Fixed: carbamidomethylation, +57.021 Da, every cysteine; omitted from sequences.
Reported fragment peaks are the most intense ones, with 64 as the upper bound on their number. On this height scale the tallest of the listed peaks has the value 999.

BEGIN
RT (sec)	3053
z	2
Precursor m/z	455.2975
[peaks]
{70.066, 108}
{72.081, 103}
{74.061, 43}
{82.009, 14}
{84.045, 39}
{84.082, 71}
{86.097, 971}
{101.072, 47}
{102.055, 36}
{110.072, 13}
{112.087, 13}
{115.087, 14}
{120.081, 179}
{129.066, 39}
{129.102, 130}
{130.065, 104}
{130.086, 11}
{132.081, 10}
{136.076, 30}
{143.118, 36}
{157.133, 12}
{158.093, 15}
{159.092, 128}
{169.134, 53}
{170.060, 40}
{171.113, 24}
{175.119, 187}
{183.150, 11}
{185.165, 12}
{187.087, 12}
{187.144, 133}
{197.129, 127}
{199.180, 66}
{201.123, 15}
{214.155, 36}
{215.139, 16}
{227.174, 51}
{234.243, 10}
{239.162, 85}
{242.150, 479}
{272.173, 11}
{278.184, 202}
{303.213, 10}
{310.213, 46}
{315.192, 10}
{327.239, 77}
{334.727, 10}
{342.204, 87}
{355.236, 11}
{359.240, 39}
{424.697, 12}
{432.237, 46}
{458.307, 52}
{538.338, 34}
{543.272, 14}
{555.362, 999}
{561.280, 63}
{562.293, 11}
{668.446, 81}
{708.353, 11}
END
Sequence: AGLLPVLAR
Estimated confidence: 0.99
Other contenders: none
Formula: C42H76N12O10 | Monoisotopic mass: 908.5807 Da | Share of listed intensity explained: 73% | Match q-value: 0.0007 | Protein's organism: Frankia alni | Stretches of unproven order: A1-G2, L7-A8
Assignments: P immonium = 70.07, V immonium = 72.08, L/I immonium = 86.10, a2 = 101.07, R-NH3 immonium = 112.09, b2 = 129.07, int(GL-CO) = 143.12, y1-NH3 = 158.09, int(PV-CO) = 169.13, int(GL) = 171.11, y1 = 175.12, int(PV) = 197.13, int(LL-CO) = 199.18, a3 = 214.16, int(LL) = 227.17, b3 = 242.15, y5^2 = 278.18, int(LPV) = 310.21, a4 = 327.24, y6^2 = 334.73, b4 = 355.24, y3 = 359.24, y4 = 458.31, y5-NH3 = 538.34, y5 = 555.36, y6 = 668.45

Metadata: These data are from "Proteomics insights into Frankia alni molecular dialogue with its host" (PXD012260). The sample material stems from Frankia alni ACN14a. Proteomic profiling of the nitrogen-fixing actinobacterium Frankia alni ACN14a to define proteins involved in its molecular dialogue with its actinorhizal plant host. The sample: strain: ACN14a. Proteins were subjected to digestion with trypsin. The data come from Q Exactive.